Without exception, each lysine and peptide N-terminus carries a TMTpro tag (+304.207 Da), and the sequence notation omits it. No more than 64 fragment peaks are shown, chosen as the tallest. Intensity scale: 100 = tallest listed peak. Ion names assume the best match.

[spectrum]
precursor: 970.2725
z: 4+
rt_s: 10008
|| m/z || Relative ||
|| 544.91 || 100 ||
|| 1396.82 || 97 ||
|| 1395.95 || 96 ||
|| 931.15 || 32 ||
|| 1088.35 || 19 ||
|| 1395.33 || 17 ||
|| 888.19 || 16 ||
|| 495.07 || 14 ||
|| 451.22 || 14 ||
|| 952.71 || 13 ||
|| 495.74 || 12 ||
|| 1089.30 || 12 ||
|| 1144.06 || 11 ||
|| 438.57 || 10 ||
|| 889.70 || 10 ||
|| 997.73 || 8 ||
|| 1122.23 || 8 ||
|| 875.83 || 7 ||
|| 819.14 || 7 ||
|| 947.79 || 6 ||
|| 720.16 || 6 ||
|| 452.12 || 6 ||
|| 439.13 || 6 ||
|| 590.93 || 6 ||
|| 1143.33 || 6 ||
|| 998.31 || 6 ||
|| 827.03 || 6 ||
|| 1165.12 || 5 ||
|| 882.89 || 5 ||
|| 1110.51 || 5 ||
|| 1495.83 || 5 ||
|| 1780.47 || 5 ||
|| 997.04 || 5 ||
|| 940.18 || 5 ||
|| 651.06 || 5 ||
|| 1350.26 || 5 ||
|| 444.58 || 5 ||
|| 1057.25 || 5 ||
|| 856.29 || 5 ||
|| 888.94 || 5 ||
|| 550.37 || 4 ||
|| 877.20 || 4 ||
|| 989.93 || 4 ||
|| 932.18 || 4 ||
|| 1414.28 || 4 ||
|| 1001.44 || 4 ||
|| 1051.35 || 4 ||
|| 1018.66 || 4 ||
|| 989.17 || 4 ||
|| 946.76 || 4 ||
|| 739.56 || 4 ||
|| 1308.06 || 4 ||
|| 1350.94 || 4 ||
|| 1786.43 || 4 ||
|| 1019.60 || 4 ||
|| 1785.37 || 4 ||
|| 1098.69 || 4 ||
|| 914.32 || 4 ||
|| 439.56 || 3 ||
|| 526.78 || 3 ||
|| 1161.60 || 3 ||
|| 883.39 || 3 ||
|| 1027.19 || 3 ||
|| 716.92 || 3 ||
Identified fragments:
mz,ion
451.22,y1 +K
888.19,y5
444.58,y5 2+
1051.35,y6 +Y
882.89,y13 2+
946.76,y14 2+ +Q
1395.95,y23 2+
720.16,b5
819.14,b6 +V
438.57,b7 2+ +G
989.17,b8 +L
495.07,b8 2+
1088.35,b9 +V
544.91,b9 2+
1057.25,b19 2+
1089.30,b9 13C
Peptide: GTVSAVGLVPDQQESAAAQGTEQAVQYPLQVK
Posterior probability: 90%
Mods: only the fixed ones | Elemental formula: C157[13C]14H279N41[15N]4O56 | Monoisotopic mass: 3877.0718 Da | Error: -2.8 ppm | Share of listed intensity explained: 45% | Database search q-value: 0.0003

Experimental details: In terms of species, the sample is from Bacillus phage SPO1. Infected lysate plus ligand (200 µM) heated 48–58 °C; soluble fraction reduced, alkylated, precipitated, trypsin/LysC digested, TMTpro 16-plex labelled, pooled, high-pH fractionated (6); Orbitrap Eclipse with FAIMS, 180-min nanoLC, SPS-MS3 quantification. Experimental condition: material: phage-infected cell lysate; extract: soluble protein after heat treatment (PISA); multiplexed conditions: buffer control, 3′3′-cGAMP 200 µM, 3′3′-cGG 200 µM; heat gradient 48–58 °C. Enzymatic digestion was performed using trypsin. Spectra were recorded on Orbitrap Eclipse using CID fragmentation. Fragment tolerance: 0.5 m/z.